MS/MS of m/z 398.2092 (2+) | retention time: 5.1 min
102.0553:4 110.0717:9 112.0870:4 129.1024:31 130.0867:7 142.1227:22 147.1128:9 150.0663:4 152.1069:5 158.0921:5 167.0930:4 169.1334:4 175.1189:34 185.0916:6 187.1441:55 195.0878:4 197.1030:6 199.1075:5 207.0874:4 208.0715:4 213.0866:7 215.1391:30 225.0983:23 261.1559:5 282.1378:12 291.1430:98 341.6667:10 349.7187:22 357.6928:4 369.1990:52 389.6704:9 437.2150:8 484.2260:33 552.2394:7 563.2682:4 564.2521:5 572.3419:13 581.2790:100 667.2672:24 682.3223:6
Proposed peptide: ITPDGHR
Posterior probability: 99%
Modified residues: none
Chemical formula: C33H54N12O11
Error: +0.4 ppm
Bond coverage: 5 of 6
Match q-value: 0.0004
Observed mass: 794.404 Da
Residues whose order the peaks leave open: G5-H6
Annotation: 110.0717 (immonium H) | 112.0870 (immonium R-NH3) | 158.0921 (y1-NH3) | 167.0930 (GH-CO internal) | 175.1189 (y1) | 185.0916 (PD-CO internal) | 187.1441 (a2) | 195.0878 (GH internal) | 199.1075 (TP internal) | 213.0866 (PD internal) | 215.1391 (b2) | 282.1378 (y5-H2O++) | 291.1430 (y5++) | 341.6667 (y6++) | 369.1990 (y3) | 484.2260 (y4) | 563.2682 (y5-H2O) | 564.2521 (y5-NH3) | 581.2790 (y5) | 682.3223 (y6)

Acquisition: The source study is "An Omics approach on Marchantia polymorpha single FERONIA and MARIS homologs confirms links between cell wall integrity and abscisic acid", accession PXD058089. The analysed material came from Marchantia polymorpha. Experimental condition: run type: fraction series; material: thallus with rhizoids; pooled conditions: Tak-1, Tak-2, Mpfer-1, Mpmri-1; extract: strong cation exchange fractionation; fraction: SCX fraction 7. Digestion protease: trypsin. Setup: Q Exactive Plus, HCD.